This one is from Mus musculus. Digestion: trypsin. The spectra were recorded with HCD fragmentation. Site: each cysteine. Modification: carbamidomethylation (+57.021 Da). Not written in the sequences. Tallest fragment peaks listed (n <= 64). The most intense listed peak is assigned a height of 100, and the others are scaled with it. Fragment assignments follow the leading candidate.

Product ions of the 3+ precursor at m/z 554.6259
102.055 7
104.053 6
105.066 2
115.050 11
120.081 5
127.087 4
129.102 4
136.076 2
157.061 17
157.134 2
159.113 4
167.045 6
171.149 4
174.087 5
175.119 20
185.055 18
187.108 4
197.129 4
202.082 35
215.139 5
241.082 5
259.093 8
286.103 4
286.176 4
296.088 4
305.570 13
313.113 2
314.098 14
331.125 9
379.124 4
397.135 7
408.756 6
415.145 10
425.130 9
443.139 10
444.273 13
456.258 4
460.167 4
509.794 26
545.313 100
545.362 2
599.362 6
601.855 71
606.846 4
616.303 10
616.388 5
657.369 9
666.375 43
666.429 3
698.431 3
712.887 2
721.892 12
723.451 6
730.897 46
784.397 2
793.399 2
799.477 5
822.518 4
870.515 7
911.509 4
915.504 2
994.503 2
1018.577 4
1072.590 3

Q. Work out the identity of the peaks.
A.
175.12 → y1 +R
616.39 → y5
408.76 → y7^2+ +TV
444.27 → y8^2+ +A
1018.58 → y9 +M
509.79 → y9^2+
545.31 → y10^2+ +A
601.86 → y11^2+ +I
666.38 → y12^2+ +E
730.90 → y13^2+ +E
202.08 → b2 +SN
331.13 → b3 +E
460.17 → b4 +E
599.36 → y5-NH3
698.43 → y6-NH3
799.48 → y7-NH3
870.52 → y8-NH3
1072.59 → y10-NH3
657.37 → y12-H2O^2+
721.89 → y13-H2O^2+
185.06 → b2-NH3
313.11 → b3-H2O
314.10 → b3-NH3
443.14 → b4-NH3
174.09 → a2
241.08 → internal EE-H2O
259.09 → internal EE
286.18 → internal TAL
102.06 → immonium E
104.05 → immonium M

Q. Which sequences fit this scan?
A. SNEEIAMATVTALRR
Conf.: 99%

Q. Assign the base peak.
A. m/z: 545.313 | Ion: y10^2+ | Description: the last 10 residues (AMATVTALRR), charge 2+

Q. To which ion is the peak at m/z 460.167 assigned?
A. Identity of m/z 460.167: b4 - the first 4 residues (SNEE), charge 1+.

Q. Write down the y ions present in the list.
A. y1, y5, y7, y8, y9, y10, y11, y12 and y13.